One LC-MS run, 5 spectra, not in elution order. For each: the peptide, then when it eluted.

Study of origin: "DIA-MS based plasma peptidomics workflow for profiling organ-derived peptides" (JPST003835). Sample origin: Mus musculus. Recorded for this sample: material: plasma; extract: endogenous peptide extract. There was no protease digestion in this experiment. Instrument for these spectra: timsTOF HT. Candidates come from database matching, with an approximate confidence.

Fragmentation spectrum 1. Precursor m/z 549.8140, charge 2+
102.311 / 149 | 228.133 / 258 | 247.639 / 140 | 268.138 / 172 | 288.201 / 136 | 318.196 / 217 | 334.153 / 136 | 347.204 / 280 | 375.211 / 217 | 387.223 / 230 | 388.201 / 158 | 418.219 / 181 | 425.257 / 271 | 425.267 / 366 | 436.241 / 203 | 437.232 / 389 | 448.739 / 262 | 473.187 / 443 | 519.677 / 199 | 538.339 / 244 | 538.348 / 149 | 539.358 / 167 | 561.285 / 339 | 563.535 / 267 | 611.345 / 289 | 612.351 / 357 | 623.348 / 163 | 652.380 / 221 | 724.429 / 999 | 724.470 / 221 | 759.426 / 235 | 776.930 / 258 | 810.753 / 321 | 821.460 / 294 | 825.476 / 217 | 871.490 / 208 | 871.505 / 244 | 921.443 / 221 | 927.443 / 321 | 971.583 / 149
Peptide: AGVFWIHRL, 99%
Marked peaks: 228.133 [b3], 288.201 [y2], 425.267 [y3], 437.232 [internal WIH], 538.348 [y4], 561.285 [b5], 724.429 [y5], 871.490 [y6]
RT (min): 30.9

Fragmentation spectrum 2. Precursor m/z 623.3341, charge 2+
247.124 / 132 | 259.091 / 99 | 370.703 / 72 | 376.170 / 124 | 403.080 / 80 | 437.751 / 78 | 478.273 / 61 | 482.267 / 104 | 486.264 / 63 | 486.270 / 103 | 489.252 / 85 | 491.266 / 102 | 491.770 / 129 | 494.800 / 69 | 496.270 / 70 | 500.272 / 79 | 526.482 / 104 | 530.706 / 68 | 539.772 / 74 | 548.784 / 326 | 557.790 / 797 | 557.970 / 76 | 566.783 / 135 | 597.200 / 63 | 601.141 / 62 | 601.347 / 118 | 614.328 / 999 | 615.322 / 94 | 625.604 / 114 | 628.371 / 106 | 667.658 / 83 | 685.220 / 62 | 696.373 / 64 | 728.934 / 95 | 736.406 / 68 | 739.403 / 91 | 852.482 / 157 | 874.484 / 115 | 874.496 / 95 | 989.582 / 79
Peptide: EEIKKELEDL, 99%
Marked peaks: 247.124 [y2], 259.091 [b2], 376.170 [y3], 437.751 [y7 2+], 482.267 [b4-H2O], 489.252 [y4], 491.266 [b8-H2O 2+], 500.272 [b4], 548.784 [b9-H2O 2+], 557.790 [b9 2+], 614.328 [prec-H2O 2+], 628.371 [b5], 739.403 [b6-H2O], 852.482 [b7-H2O], 874.484 [y7]
RT (min): 20.7

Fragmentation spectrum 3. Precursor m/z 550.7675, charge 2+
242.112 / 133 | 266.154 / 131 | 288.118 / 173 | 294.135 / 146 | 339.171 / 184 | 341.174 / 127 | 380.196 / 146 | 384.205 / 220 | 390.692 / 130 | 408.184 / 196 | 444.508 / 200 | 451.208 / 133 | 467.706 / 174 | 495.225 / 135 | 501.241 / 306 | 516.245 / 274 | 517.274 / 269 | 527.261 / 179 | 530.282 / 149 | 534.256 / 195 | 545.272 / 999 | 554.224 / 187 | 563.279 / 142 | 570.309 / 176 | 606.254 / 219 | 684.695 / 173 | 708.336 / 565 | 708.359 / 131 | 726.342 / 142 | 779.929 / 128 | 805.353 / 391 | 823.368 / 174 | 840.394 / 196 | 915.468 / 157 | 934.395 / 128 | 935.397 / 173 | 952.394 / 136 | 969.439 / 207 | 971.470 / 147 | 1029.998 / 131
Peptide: EGTKFYNEL, 99%
Marked peaks: 288.118 [b3], 545.272 [b5-H2O], 554.224 [internal FYNE], 563.279 [b5], 708.336 [b6-H2O], 726.342 [b6], 823.368 [b7-NH3], 840.394 [b7], 952.394 [b8-NH3], 969.439 [b8], 971.470 [y8]
RT (min): 21.4

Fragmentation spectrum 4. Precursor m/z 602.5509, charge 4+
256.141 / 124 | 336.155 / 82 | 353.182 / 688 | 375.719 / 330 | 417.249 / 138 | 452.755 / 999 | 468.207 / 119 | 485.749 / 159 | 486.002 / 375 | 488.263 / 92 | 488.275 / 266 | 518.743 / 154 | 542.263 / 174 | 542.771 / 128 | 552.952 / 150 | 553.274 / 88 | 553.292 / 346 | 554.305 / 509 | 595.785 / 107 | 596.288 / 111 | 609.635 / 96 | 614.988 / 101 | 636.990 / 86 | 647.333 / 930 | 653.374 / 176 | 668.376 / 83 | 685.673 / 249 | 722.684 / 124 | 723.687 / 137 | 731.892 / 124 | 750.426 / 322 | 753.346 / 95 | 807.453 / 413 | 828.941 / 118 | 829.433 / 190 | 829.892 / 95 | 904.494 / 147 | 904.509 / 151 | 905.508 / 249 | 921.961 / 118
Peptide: (-17.03)-QLQDPWGHETKEAPGPVHLRE, 99%
Marked peaks: 336.155 [b3-NH3], 353.182 [b3], 375.719 [y6 2+], 417.249 [y3], 452.755 [y8 2+], 468.207 [b4], 488.263 [y13 3+], 488.275 [y9 2+], 552.952 [y15 3+], 554.305 [y4], 614.988 [y16 3+], 647.333 [y17 3+], 653.374 [y5], 685.673 [y18 3+], 731.892 [y13 2+], 750.426 [y6], 807.453 [y7], 828.941 [y15 2+], 904.494 [y8], 921.961 [y16 2+]
RT (min): 26.4

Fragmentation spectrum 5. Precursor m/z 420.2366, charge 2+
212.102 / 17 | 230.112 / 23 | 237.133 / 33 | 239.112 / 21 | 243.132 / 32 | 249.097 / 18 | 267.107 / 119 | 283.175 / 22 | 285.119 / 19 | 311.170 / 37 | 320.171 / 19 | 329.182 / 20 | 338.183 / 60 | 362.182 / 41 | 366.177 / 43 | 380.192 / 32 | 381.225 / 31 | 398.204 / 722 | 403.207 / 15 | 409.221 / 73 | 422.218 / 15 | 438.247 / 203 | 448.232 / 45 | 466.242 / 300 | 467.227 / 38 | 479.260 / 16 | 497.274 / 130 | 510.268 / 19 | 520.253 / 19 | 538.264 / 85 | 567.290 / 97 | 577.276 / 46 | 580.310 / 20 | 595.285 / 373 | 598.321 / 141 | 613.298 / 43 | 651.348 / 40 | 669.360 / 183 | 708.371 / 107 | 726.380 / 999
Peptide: IGATVHEL, 99%
Marked peaks: 212.102 [internal GAT-H2O], 230.112 [internal GAT], 237.133 [internal VH], 239.112 [internal HE-CO], 243.132 [y2-H2O], 249.097 [internal HE-H2O], 267.107 [internal HE], 320.171 [internal TVH-H2O], 329.182 [internal GATV], 338.183 [internal TVH], 366.177 [internal VHE], 380.192 [y3-H2O], 398.204 [y3], 409.221 [internal ATVH], 467.227 [internal TVHE], 479.260 [y4-H2O], 497.274 [y4], 580.310 [y5-H2O], 598.321 [y5], 651.348 [y6-H2O], 669.360 [y6], 708.371 [b7], 726.380 [y7]
RT (min): 16.3